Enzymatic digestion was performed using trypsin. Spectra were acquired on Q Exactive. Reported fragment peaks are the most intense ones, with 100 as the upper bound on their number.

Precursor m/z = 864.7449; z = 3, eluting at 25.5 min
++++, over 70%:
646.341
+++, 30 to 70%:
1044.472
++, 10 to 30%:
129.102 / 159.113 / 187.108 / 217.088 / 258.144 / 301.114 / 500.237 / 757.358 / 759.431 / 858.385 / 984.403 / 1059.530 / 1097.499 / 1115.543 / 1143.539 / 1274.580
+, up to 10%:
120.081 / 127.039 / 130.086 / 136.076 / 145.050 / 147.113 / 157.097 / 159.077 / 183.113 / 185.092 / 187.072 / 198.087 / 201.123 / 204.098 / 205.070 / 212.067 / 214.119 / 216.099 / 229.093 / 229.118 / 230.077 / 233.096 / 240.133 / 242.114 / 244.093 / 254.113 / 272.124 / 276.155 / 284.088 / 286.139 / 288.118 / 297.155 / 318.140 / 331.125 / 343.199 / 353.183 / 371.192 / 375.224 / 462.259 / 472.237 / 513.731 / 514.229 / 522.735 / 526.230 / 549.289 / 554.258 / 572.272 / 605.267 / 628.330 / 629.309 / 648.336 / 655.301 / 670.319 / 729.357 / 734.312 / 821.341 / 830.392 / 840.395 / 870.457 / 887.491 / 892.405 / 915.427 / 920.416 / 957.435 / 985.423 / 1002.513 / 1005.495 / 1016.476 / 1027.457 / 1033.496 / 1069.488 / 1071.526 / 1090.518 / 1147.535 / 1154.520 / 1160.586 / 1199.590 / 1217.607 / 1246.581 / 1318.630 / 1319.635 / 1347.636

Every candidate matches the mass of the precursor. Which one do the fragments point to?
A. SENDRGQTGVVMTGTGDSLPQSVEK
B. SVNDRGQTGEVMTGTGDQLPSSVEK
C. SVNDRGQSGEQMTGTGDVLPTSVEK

(B)
Matched b and y ions per candidate: 16 for A, 22 for B and 8 for C.

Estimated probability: 99%
Peak assignments:
y1-H2O 129.102
y1-NH3 130.086
y1 147.113
int PS-CO 157.097
int TG 159.077
a2 159.113
int PS 185.092
int GE 187.072
b2 187.108
int GTG-H2O 198.087
int EV-CO 201.123
int VN 214.119
int GTG 216.099
int EV 229.118
int ND 230.077
int MT 233.096
int DQ 244.093
int PSS-H2O 254.113
y2-H2O 258.144
int PSS 272.124
y2 276.155
int GEV 286.139
int TGE 288.118
int GDQ 301.114
int GTGD 331.125
int PSSV 371.192
y3 375.224
y4 462.259
int PSSVE 500.237
b10-H2O^2+ 513.731
b10-NH3^2+ 514.229
b10^2+ 522.735
y5 549.289
b5 572.272
y6-H2O 628.330
b6 629.309
y6 646.341
b7 757.358
y7 759.431
y16-H2O^2+ 830.392
b8-H2O 840.395
y8-NH3 870.457
y8 887.491
b9 915.427
y9 1002.513
a10 1016.476
b10-NH3 1027.457
b10 1044.472
y10 1059.530
a11 1115.543
b11 1143.539
y11 1160.586
y12-H2O 1199.590
y12 1217.607
a12 1246.581
b12 1274.580
y13 1318.630
y13 iso1 1319.635